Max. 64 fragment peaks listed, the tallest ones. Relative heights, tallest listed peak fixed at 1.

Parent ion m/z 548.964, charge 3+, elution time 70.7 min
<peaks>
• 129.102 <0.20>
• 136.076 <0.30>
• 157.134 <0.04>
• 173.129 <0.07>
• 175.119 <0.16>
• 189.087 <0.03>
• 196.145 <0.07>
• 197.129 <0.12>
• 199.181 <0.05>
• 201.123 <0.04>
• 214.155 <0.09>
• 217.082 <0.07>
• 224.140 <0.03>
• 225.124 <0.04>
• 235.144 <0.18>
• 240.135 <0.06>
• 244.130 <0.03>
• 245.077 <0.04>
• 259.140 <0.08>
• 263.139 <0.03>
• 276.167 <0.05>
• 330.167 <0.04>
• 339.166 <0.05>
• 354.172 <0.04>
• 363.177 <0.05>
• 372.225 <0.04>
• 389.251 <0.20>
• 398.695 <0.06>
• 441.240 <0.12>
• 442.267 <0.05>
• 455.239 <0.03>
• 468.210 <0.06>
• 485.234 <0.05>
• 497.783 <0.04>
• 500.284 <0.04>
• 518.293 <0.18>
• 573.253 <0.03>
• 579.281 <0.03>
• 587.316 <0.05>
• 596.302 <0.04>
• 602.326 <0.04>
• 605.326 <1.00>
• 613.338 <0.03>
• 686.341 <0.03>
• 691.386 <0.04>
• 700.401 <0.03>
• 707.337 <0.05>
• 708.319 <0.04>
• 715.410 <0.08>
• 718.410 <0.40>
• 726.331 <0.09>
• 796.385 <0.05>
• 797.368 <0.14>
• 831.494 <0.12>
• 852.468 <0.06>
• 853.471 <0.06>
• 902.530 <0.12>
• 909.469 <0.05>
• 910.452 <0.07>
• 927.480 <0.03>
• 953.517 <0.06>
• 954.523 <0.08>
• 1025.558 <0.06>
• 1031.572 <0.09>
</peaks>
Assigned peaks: {"175.119": "y1 +R", "276.167": "y2 +T", "389.251": "y3 +L", "518.293": "y4 +Q[Deamidated]", "605.326": "y5 +S", "718.410": "y6 +I", "831.494": "y7 +L", "902.530": "y8 +A", "1031.572": "y9 +E", "927.480": "b8", "259.140": "y2-NH3", "372.225": "y3-NH3", "500.284": "y4-H2O", "587.316": "y5-H2O", "700.401": "y6-H2O", "224.140": "b2-H2O", "225.124": "b2-NH3", "339.166": "b3-H2O", "468.210": "b4-H2O", "596.302": "b5-H2O", "726.331": "b6-NH3", "363.177": "b6-H2O++", "796.385": "b7-H2O", "797.368": "b7-NH3", "398.695": "b7-H2O++", "909.469": "b8-H2O", "910.452": "b8-NH3", "455.239": "b8-H2O++", "214.155": "a2", "173.129": "int. IS-CO", "189.087": "int. SQ[Deamidated]-CO", "201.123": "int. IS", "217.082": "int. SQ[Deamidated]", "245.077": "int. DE", "330.167": "int. ISQ[Deamidated]", "442.267": "int. KEAL"}
Putative peptide: QLDEKEALISQ[Deamidated]LTR 0.99
Monoisotopic mass: 1643.8730 Da | Intensity explained: 65% | Protein's organism: Homo sapiens | Precursor neutral mass: 1643.870 Da

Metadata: Species: Homo sapiens. The sample: clinical group: histologically normal; time: fetal; material: heart; extract: basic reversed-phase peptide fractionation; method: basic reversed-phase fractionation, LTQ Orbitrap Elite; fraction: 17. The enzyme used for digestion was trypsin. Ion dissociation was performed by HCD.